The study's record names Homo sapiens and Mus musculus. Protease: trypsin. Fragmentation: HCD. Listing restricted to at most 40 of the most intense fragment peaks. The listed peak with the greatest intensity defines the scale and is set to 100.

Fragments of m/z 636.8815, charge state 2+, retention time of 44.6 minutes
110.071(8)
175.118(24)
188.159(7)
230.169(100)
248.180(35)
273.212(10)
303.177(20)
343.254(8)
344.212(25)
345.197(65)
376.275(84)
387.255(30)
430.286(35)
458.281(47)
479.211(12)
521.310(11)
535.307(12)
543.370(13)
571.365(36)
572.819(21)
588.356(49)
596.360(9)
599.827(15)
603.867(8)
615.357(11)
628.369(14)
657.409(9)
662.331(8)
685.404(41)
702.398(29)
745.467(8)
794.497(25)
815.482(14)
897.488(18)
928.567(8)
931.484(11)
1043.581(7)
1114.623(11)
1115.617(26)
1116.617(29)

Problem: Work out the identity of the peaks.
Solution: y1 (376.275), y3 (588.356), y4 (702.398), y5 (815.482), y6 (928.567), b1 (345.197), b2 (458.281), b3 (571.365), b4 (685.404), b6 (897.488), a2 (430.286), a3 (543.370), a4 (657.409), parent-17^2 (628.369), cleaved tag (230.169)

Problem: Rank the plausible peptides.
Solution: (tmt)-DIINPDK(tmt)
Conf.: very strong